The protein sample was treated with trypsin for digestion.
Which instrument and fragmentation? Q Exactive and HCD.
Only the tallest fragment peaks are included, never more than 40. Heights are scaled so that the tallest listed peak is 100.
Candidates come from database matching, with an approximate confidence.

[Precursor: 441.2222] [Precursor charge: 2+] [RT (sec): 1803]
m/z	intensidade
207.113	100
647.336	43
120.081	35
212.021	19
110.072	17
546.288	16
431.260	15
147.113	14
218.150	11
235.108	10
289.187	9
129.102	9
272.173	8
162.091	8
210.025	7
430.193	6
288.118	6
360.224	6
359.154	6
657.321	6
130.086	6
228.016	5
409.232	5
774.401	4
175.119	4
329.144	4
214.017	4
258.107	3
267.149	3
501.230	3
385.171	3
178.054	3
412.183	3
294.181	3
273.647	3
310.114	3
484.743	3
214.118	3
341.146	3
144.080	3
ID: SFTDAAAAK
Reliability: 0.99
Next best: nothing close
Modifications: none; Chemical formula: C38H60N10O14; Precursor error: +0.9 ppm; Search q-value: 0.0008; Observed mass: 880.430 Da
Peak labels: 120.081 = immonium F, 129.102 = y1-H2O, 130.086 = y1-NH3, 147.113 = y1, 207.113 = a2, 214.118 = internal AAA, 218.150 = y2, 235.108 = b2, 258.107 = internal DAA, 273.647 = y6++, 288.118 = internal TDA, 289.187 = y3, 329.144 = internal DAAA, 359.154 = internal TDAA, 360.224 = y4, 431.260 = y5, 546.288 = y6, 647.336 = y7